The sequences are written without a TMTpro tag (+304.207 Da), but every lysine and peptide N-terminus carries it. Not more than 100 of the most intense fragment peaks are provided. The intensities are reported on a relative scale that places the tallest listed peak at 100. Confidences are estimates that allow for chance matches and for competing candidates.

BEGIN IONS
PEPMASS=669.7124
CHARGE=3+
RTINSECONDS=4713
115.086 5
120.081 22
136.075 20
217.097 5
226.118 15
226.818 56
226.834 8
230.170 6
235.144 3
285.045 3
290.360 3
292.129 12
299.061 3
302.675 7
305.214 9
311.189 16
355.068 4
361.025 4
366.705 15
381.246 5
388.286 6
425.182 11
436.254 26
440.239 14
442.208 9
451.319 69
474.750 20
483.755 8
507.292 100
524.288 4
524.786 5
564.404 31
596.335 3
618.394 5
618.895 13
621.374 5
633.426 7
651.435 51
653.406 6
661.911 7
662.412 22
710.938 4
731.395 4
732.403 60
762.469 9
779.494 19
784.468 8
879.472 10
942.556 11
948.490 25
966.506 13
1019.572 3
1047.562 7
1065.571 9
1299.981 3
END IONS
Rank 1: MAPQFSVYQSLK
How sure: 99%
Formula: C80[13C]14H149N17[15N]4O24S; Theoretical neutral mass: 2006.1156 Da; Matched intensity: 64%; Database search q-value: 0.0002; Measured neutral mass: 2006.115 Da; Order not shown by the fragments: P3-Q4
Peak labels: {"b2": 507.292, "y1": 451.319, "b4": 732.403, "y3": 651.435, "y2": 564.404, "b1": 436.254, "b6-H2O": 948.490, "imm(F)": 120.081, "imm(Y)": 136.075, "y4": 779.494, "internal PQ": 226.118, "b6": 966.506, "internal YQ": 292.129, "y5": 942.556, "b5": 879.472, "whole tag": 305.214, "y4-NH3": 762.469, "b7": 1065.571, "b7-H2O": 1047.562, "y3-H2O": 633.426, "y4-H2O++": 381.246}

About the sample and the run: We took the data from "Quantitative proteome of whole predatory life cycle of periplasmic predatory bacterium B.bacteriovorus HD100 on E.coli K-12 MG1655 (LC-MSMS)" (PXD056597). Source organism: Bdellovibrio bacteriovorus HD100. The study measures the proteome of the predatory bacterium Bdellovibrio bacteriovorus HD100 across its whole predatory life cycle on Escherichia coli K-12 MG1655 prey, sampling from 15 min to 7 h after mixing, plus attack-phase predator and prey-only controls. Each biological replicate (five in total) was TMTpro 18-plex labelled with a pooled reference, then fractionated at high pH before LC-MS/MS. Sample details: strain: HD100 and K-12 MG1655; material: cell pellet; genotype: wild type; medium: Ca/HEPES buffer. Proteins were subjected to digestion with trypsin. The instrument used was Orbitrap Fusion Lumos.